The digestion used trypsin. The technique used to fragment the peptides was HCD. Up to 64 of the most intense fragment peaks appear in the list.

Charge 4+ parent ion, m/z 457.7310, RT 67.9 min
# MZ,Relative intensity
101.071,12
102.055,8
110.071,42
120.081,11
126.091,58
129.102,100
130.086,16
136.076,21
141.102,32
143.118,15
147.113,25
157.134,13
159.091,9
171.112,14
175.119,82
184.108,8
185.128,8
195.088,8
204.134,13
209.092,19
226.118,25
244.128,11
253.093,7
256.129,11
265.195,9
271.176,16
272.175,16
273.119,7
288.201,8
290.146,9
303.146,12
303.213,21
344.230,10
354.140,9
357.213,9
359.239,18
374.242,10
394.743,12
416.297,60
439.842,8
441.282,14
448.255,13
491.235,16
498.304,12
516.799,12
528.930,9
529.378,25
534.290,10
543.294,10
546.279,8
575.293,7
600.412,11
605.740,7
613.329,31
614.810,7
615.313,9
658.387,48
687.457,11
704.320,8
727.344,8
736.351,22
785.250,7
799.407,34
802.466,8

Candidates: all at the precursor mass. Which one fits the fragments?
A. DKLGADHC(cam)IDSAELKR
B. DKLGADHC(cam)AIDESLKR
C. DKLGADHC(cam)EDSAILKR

C, peptide DKLGADHC(cam)EDSAILKR. Matched fragment ions of the b and y series: 10 for A, 10 for B and 16 for C.

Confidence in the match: almost certain, 99%
Labelled peaks: immonium E (102.055) | immonium H (110.071) | y1 (175.119) | b2-18 (226.118) | b2 (244.128) | y4^2+ (265.195) | y2 (303.213) | y6^2+ (344.230) | b3 (357.213) | y3 (416.297) | y13^3+ (491.235) | y14^3+ (528.930) | y4 (529.378) | y9^2+ (546.279) | y5 (600.412) | b11-18^2+ (605.740) | y10^2+ (614.810) | y10^2+ iso1 (615.313) | y6 (687.457) | y13-18^2+ (727.344) | y13^2+ (736.351) | y7 (802.466)